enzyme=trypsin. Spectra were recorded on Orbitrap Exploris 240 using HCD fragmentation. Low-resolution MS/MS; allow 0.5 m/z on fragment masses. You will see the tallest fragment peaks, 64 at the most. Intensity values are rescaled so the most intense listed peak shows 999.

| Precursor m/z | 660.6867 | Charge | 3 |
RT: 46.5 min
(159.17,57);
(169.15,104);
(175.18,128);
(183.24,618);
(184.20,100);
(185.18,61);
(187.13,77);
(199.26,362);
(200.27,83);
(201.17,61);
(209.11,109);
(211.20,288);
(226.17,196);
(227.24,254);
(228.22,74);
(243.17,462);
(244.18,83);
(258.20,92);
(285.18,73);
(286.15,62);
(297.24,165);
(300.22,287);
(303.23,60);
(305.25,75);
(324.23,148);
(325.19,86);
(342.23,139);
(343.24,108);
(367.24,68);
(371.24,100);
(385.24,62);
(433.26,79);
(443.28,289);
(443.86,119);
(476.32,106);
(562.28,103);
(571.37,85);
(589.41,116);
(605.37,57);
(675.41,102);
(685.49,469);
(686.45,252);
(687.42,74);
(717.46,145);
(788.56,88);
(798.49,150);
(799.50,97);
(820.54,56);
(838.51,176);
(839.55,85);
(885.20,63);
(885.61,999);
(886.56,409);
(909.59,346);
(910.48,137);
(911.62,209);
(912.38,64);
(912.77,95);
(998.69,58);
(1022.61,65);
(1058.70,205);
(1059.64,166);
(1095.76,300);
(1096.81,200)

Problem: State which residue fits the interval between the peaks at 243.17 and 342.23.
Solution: Observed difference: 99.06. Matching residue: valine (V). Residue mass: 99.07.

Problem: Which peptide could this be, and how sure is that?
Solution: {"NQVVGEGTHFIIPWVQR": "very high, 99%"}

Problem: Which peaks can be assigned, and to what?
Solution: 159.17 [imm. W], 175.18 [y1], 226.17 [b2-NH3], 243.17 [b2], 285.18 [y2-H2O], 303.23 [y2], 324.23 [b3-H2O], 342.23 [b3], 385.24 [y3-NH3], 571.37 [y4-NH3], 685.49 [y5], 686.45 [y5 M+1], 798.49 [y6], 799.50 [y6 M+1], 911.62 [y7], 1058.70 [y8], 1059.64 [y8 M+1]